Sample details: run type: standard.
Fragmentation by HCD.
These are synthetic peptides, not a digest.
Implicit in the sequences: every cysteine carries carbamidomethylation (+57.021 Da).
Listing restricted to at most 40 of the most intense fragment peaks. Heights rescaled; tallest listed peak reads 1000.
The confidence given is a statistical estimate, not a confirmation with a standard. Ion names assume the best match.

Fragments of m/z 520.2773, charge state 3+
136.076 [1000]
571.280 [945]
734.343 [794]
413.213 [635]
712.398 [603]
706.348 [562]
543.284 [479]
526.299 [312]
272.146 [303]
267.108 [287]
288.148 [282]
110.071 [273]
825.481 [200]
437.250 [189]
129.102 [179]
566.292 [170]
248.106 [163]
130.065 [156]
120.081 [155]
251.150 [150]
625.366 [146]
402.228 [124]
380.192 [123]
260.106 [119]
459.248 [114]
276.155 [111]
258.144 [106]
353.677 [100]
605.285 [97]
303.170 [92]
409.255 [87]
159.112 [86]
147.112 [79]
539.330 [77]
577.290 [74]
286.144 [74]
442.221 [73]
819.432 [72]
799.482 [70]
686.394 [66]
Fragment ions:
y1 147.112
y2 276.155
y3 413.213
y4 526.299
y5 625.366
y6 712.398
y7 825.481
b2 288.148
b4 571.280
b4^2+ 286.144
b5 734.343
y1-18 129.102
y2-18 258.144
a4 543.284
a5 706.348
internal IH 251.150
internal HE 267.108
internal IHE 380.192
internal SVIH 437.250
H immonium 110.071
Y immonium 136.076
ID: RMPWYLSVIHEK
Reliability: 99%
Other possibilities: nothing close
Modifications: none | Chemical formula: C73H111N19O17S | Calculated monoisotopic mass: 1557.8126 Da | Mass error: -1.6 ppm | Explained intensity: 77% | Precursor neutral mass: 1557.810 Da